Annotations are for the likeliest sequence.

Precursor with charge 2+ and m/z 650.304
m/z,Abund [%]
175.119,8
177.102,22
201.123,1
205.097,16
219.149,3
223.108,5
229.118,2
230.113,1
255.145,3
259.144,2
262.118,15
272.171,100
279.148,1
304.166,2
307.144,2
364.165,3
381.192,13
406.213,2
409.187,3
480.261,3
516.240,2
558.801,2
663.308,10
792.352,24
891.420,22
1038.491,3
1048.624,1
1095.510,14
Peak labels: [(272.171, "y2"), (792.352, "y6"), (891.420, "y7"), (177.102, "a2"), (205.097, "b2"), (262.118, "b3"), (1095.510, "y9"), (381.192, "a4"), (663.308, "y5"), (175.119, "y1"), (255.145, "y2-NH3"), (1038.491, "y8"), (409.187, "b4"), (229.118, "internal VE"), (304.166, "internal GFV"), (516.240, "y4"), (201.123, "internal VE-CO")]
Plausible peptides:
* GFGFVEFEDPR: 0.99
Modifications: none; Elemental formula: C61H82N14O18; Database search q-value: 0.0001; Species: Mus musculus; Stretches of unproven order: G1-F2, E8-D9

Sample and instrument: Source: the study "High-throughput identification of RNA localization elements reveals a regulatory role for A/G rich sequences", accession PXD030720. This one is from Mus musculus. The sample: material: RNA pull-down eluate from differentiated neuronal cell lysate; extract: desthiobiotinylated RNA affinity purification. The proteins underwent trypsin digestion. MS instrument: Q Exactive HF. These are deconvoluted peaks, so an ion of higher charge, the precursor included, can appear at its 1+ m/z.